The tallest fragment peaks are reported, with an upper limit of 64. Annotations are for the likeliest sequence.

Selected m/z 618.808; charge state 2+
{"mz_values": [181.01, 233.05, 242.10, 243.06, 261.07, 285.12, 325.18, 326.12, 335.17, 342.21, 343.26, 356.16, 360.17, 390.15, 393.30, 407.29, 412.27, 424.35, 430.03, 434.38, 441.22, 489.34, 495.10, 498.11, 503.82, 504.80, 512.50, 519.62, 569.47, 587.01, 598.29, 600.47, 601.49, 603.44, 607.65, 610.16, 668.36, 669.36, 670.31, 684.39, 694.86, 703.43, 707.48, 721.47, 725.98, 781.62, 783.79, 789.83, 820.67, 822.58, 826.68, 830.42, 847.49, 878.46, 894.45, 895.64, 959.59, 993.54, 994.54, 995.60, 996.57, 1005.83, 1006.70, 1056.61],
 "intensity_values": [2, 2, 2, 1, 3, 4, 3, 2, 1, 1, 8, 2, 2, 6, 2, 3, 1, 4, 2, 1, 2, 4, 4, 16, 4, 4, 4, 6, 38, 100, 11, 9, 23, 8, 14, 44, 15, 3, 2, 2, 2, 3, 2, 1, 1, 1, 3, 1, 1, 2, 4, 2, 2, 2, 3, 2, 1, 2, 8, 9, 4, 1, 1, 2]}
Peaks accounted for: y2 (343.26), y4 (569.47), y4(2+) (285.12), y6(2+) (424.35), b2 (261.07), b3 (390.15), b5 (668.36), b7 (894.45), y2-18 (325.18), y6-17 (830.42), a2 (233.05), precursor-18(2+) (610.16), b5+i (669.36), b7+i (895.64)
Candidates, best first: {"M(ox)IEYDPER(+6)R(+6)": "99%"}
Theoretical neutral mass: 1235.6007 Da
Share of listed intensity explained: 32%
Protein match: H/ACA ribonucleoprotein complex subunit DKC1 (DKC1, O60832)
Species: Homo sapiens
Measured neutral mass: 1235.601 Da
Residues the ladder does not order: M1-I2, Y4-D5, P6-E7

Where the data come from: Source organism: Homo sapiens. Conditions of this sample: strain: Flp-In T-REx 293; material: cells; time: 3 h induction. Enzyme: trypsin. Note that the instrument was LTQ Orbitrap Elite. Expect fragment mass errors of up to 0.5 m/z.